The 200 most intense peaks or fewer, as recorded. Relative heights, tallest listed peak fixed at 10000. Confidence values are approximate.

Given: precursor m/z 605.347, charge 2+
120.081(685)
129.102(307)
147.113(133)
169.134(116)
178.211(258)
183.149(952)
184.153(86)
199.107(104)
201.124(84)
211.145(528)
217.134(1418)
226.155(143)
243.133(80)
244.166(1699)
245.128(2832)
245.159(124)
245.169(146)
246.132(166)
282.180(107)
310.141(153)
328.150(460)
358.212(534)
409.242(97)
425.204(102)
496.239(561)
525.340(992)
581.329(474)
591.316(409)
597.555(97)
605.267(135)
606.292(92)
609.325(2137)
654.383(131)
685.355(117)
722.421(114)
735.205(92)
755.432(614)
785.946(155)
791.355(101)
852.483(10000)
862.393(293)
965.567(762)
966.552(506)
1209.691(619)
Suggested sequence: FPIPTEPALPK, probability 99%
Theoretical neutral mass: 1208.6805 Da | Intensity explained: 89% | Bond coverage: 7 of 10 | Protein's organism: Trichoplusia ni | Order taken from the database: F1-P2, P7-L9
Peak identities:
120.081  F immonium
129.102  y1-H2O+
147.113  y1+
183.149  internal PI-CO
184.153  internal PI-CO 13C
199.107  internal PT
211.145  internal PI
217.134  a2+
226.155  y2-H2O+
244.166  y2+
245.128  b2+
245.169  y2+ 13C
246.132  b2+ 13C
282.180  internal PAL
310.141  internal PTE-H2O
328.150  internal PTE
358.212  b3+
409.242  internal PIPT
425.204  internal PTEP
496.239  internal PTEPA
525.340  y5+
609.325  internal PTEPAL
654.383  y6+
685.355  b6+
755.432  y7+
852.483  y8+
965.567  y9+
1209.691  prec+

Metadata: Organisms in this study: Spodoptera frugiperda and Trichoplusia ni. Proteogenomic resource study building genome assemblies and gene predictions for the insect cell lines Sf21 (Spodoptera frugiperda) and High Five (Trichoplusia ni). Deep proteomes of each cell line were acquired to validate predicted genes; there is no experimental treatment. Peptides were produced with trypsin as the protease. The software merged each recognised isotope cluster into one peak at charge 1.